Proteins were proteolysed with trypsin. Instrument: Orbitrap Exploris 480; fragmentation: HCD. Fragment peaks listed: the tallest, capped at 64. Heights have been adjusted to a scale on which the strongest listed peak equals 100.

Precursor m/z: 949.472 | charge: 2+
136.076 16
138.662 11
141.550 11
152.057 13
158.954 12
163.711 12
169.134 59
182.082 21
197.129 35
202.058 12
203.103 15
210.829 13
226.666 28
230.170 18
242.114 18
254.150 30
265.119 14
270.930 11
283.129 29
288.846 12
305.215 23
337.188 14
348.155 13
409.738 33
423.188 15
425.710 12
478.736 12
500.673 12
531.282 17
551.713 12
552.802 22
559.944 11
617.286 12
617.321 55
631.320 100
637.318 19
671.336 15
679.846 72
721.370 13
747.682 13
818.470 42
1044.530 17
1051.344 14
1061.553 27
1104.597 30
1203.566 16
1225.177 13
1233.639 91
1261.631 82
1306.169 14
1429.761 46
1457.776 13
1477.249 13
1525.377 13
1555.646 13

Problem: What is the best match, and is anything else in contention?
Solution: (tmtpro)-LREDENAEPVGTTY
How sure: 99%

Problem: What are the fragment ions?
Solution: b8^2 631.320, a8 1233.639, b8 1261.631, b9^2 679.846, b4 818.470, PVG internal 254.150, y2 283.129, b6 1061.553, whole tag 305.215, y1 182.082, y6 637.318, b6-NH3 1044.530, imm(Y) 136.076, b9-NH3^2 671.336, y4-H2O 423.188, y2-H2O 265.119

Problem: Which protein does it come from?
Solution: Drebrin (DBN1, Q16643), residues 150 to 163.

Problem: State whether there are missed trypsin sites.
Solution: Total missed: 1 (after R2).